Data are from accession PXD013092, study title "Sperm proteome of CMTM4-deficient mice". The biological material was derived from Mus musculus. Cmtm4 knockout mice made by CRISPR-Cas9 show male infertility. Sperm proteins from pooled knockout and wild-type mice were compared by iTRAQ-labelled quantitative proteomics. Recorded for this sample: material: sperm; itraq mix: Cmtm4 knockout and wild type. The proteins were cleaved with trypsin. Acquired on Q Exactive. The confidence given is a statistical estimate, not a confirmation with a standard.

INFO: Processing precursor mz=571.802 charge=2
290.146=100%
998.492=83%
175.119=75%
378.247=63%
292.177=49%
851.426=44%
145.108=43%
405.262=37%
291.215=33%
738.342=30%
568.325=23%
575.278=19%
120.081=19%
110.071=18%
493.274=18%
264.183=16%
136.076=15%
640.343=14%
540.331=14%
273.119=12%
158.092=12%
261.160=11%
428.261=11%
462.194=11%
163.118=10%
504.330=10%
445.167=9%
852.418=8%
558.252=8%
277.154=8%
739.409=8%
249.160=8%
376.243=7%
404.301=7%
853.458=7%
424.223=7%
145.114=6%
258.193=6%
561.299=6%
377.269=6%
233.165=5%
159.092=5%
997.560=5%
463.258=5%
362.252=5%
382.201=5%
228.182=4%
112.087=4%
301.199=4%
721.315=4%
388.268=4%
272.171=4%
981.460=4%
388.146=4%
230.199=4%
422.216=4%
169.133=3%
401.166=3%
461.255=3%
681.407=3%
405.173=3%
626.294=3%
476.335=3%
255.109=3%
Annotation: 175.12 -> y1+ +R, 290.15 -> y2+ +D, 405.17 -> y3+ +D, 462.19 -> y4+ +G, 575.28 -> y5+ +L, 738.34 -> y6+ +Y, 851.43 -> y7+ +L, 292.18 -> b1+ +[iTRAQ4plex]-F, 405.26 -> b2+ +L, 568.33 -> b3+ +Y, 681.41 -> b4+ +L, 853.46 -> b6+ +GD, 158.09 -> y1-NH3+, 273.12 -> y2-NH3+, 388.15 -> y3-NH3+, 445.17 -> y4-NH3+, 558.25 -> y5-NH3+, 721.32 -> y6-NH3+, 264.18 -> a1+, 377.27 -> a2+, 540.33 -> a3+, 249.16 -> int. LY-CO, 277.15 -> int. LY, 401.17 -> int. LGDD, 112.09 -> imm(R-NH3), 120.08 -> imm(F), 136.08 -> imm(Y), 145.11 -> tag ion
Proposed peptide: [iTRAQ4plex]-FLYLGDDR (confident)
Mods: an iTRAQ 4-plex tag on the N-terminus; Backbone bonds with an ion: 7 of 7; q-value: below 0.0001; Source protein: Guanine deaminase (Gda, Q9R111); Species: Mus musculus; Neutral mass: 1141.589 Da; Order not fixed by the main ion series: none